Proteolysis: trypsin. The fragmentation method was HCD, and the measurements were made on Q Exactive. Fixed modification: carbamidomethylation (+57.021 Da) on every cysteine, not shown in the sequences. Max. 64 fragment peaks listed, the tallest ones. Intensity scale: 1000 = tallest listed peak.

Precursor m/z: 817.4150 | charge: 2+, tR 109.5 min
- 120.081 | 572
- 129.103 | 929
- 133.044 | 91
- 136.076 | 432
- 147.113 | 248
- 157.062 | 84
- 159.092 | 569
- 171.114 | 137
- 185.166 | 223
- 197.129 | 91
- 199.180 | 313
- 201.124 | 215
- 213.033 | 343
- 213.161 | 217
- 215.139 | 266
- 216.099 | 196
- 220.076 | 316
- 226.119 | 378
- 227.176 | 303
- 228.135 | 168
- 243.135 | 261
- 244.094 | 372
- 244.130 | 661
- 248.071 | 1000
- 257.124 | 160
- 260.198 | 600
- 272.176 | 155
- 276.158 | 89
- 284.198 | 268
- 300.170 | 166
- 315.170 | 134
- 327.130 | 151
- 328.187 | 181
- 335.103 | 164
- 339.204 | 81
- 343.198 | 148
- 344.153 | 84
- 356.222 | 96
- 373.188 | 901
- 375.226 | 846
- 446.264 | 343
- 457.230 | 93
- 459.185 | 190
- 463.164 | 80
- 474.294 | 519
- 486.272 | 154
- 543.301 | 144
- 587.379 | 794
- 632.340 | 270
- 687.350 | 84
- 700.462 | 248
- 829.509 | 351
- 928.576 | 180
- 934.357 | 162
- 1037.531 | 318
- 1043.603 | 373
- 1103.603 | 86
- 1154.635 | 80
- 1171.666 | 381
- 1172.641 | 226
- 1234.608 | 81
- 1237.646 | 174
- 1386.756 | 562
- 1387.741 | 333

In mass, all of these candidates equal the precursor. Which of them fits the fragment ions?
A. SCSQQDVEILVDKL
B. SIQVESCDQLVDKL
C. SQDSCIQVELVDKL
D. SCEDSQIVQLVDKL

Selected: A, SCSQQDVEILVDKL.

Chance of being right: 0.99
Interpreted peaks: Imm-C(cam) 133.044; a2 220.076; b2 248.071; y2 260.198; int. LVD 328.187; b3 335.103; int. VDK 343.198; int. EIL 356.222; y3 375.226; int. DVEI 457.230; int. SQQD 459.185; b4 463.164; y4 474.294; y5 587.379; y6 700.462; y7 829.509; y8 928.576; b8 934.357; y9 1043.603; y10-NH3 1154.635; y10 1171.666; y12 1386.756